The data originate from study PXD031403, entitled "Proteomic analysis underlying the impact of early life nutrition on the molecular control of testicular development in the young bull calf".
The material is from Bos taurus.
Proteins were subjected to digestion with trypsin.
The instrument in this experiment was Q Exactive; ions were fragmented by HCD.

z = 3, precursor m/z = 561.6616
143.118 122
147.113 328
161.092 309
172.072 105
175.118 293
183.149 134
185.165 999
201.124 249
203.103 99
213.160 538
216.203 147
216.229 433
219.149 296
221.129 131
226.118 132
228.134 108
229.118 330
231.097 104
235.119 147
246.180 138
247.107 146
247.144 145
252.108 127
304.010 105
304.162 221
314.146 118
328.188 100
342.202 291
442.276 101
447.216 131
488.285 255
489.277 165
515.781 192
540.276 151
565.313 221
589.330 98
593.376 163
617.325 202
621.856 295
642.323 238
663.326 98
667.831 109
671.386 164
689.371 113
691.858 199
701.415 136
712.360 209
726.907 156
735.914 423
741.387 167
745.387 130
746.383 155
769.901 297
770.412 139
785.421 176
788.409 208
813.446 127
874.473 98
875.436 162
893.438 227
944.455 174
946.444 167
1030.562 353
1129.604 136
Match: IVEVLVGK(cam)EVADQVK [70%]
Neutral mass: 1681.963 Da
Marked peaks: 147.113 y1, 246.180 y2, 788.409 y7, 1030.562 y9, 515.781 y9++, 1129.604 y10, 565.313 y10++, 621.856 y11++, 671.386 y12++, 735.914 y13++, 213.160 b2, 342.202 b3, 770.412 y7-H2O, 726.907 y13-H2O++, 185.165 a2, 328.188 internal-VEV